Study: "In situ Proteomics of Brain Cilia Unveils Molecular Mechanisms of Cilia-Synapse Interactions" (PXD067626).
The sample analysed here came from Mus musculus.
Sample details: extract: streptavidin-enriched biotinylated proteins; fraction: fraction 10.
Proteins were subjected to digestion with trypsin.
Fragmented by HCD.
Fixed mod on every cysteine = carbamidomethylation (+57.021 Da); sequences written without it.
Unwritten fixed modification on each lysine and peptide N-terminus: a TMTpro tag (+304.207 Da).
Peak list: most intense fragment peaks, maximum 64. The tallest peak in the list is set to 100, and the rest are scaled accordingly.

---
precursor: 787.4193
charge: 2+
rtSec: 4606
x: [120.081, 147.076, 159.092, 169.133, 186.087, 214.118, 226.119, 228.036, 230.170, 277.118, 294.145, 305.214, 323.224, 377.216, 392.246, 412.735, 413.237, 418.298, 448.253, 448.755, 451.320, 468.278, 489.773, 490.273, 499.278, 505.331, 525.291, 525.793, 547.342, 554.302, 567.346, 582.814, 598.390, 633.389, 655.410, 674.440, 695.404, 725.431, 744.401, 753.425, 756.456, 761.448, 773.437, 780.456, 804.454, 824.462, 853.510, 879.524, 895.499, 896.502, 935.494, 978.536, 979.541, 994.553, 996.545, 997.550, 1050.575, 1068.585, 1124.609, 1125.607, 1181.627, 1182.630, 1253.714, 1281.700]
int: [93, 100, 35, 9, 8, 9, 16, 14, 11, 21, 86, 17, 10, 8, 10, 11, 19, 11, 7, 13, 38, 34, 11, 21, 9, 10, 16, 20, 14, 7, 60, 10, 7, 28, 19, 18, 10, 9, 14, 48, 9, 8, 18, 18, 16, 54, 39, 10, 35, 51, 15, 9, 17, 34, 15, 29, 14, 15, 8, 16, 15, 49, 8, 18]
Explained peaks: {"147.076": "y1", "120.081": "immonium F", "294.145": "y2", "567.346": "b2", "824.462": "b4", "753.425": "b3", "895.499": "b5", "159.092": "immonium W", "468.278": "b1", "277.118": "y2-NH3", "305.214": "intact tag", "996.545": "b6", "1181.627": "b9", "978.536": "b6-H2O", "725.431": "a3", "214.118": "internal GGV", "186.087": "internal AGG", "1124.609": "b8"}
Best hit: YVWAATAGGVFQ (0.99)
Elemental formula: C69[13C]7H109N15[15N]2O19
Monoisotopic mass: 1572.8261 Da
Error: -1.3 ppm
Protein match: Profilin-2 (Pfn2, Q9JJV2)
Species: Mus musculus